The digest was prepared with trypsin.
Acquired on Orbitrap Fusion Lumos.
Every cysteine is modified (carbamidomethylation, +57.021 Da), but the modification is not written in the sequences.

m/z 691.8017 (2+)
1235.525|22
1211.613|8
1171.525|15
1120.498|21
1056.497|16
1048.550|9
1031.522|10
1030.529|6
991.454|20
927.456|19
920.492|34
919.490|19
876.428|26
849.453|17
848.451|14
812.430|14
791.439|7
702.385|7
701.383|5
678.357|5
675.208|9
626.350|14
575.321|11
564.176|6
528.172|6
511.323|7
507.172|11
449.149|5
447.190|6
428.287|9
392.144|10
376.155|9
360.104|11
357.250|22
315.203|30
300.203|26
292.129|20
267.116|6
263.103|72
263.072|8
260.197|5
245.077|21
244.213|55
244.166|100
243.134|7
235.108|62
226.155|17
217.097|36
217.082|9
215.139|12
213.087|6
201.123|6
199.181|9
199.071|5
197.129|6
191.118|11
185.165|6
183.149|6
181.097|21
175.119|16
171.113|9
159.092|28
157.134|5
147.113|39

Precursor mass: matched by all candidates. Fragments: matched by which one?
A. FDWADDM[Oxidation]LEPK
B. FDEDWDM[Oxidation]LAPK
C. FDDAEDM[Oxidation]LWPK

Best fit: B

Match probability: 0.99
Fragment matches:
244.166 → y2
263.103 → b2
235.108 → a2
147.113 → y1
315.203 → y3
159.092 → imm. W
876.428 → y7
1235.525 → y10
245.077 → internal-DE
1120.498 → y9
991.454 → y8
927.456 → y8-CH4SO
226.155 → y2-H2O
1056.497 → y9-CH4SO
1171.525 → y10-CH4SO
812.430 → y7-CH4SO
626.350 → y6-CH4SO
575.321 → y5
360.104 → internal-DED
507.172 → b4
392.144 → b3
217.082 → internal-DE-CO
376.155 → internal-DM[Oxidation]L
428.287 → y4
263.072 → internal-DM[Oxidation]
511.323 → y5-CH4SO
564.176 → internal-DWDM[Oxidation]
447.190 → internal-DM[Oxidation]LA
449.149 → internal-WDM[Oxidation]